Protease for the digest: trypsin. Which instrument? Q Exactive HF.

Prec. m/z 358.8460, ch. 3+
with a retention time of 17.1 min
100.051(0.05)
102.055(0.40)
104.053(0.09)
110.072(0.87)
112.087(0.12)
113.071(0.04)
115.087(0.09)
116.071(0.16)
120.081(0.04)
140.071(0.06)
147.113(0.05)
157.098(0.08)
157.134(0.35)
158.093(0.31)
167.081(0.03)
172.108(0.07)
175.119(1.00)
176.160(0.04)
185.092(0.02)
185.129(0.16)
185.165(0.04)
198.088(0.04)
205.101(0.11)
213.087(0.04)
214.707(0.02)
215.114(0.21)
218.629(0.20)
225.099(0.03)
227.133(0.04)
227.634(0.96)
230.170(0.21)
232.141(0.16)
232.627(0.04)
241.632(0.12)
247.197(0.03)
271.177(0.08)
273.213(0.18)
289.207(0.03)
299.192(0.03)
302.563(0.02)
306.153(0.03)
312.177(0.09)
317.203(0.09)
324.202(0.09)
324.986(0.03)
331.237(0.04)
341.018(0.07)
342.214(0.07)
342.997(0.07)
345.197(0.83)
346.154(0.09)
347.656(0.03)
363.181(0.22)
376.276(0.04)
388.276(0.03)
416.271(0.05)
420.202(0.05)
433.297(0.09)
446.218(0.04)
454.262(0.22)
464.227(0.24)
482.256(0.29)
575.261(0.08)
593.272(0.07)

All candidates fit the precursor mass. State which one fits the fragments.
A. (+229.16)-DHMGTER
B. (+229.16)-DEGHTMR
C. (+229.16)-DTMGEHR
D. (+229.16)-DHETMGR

Choice D, (+229.16)-DHETMGR.

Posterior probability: 0.99
Peak annotations: E immonium (102.055); M immonium (104.053); H immonium (110.072); R-NH3 immonium (112.087); y1-NH3 (158.093); y1 (175.119); y2-NH3 (215.114); whole tag (230.170); y2 (232.141); b2-H2O 2+ (232.627); b2 2+ (241.632); b3 2+ (306.153); a1 (317.203); b1 (345.197); y3-NH3 (346.154); y3 (363.181); y4-H2O (446.218); a2 (454.262); y4 (464.227); b2 (482.256); y5-H2O (575.261); y5 (593.272)